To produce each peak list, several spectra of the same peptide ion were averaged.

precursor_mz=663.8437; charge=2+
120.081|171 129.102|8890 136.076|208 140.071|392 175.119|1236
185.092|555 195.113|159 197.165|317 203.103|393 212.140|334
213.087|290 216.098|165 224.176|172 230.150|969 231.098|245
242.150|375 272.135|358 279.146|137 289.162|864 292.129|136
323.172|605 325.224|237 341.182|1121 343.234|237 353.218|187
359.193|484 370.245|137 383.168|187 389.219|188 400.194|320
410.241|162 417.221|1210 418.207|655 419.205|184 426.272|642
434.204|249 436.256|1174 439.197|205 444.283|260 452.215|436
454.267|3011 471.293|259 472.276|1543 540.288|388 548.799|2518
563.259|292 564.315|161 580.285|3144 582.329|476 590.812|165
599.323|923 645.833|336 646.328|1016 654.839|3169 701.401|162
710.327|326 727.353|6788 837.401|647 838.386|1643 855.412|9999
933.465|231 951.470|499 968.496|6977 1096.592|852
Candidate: ETKLQFYQNR, probability 0.99
Modified residues: none; Formula: C59H91N17O18; Theoretical neutral mass: 1325.6728 Da; Explained intensity: 75%; Bonds covered: 9 of 9
Interpreted peaks:
Imm-F 120.081
Imm-Y 136.076
y1 175.119
a2 203.103
internal-TK-18 212.140
b2-18 213.087
internal-TK 230.150
b2 231.098
internal-LQ 242.150
y2-17 272.135
y2 289.162
internal-YQ 292.129
internal-TKL-18 325.224
b3-18 341.182
internal-TKL 343.234
b3 359.193
internal-KLQ 370.245
internal-LQF 389.219
y3-17 400.194
y3 417.221
internal-QFY 439.197
a4 444.283
b4-18 454.267
internal-TKLQ 471.293
b4 472.276
y8-17^2 540.288
y8^2 548.799
y4-17 563.259
y4 580.285
b5-18 582.329
y9-17^2 590.812
y9^2 599.323
prec-18^2 654.839
y5-17 710.327
y5 727.353
y6-17 838.386
y6 855.412
y7-17 951.470
y7 968.496
y8 1096.592

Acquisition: In terms of species, the sample is from Homo sapiens. Fragmented using HCD.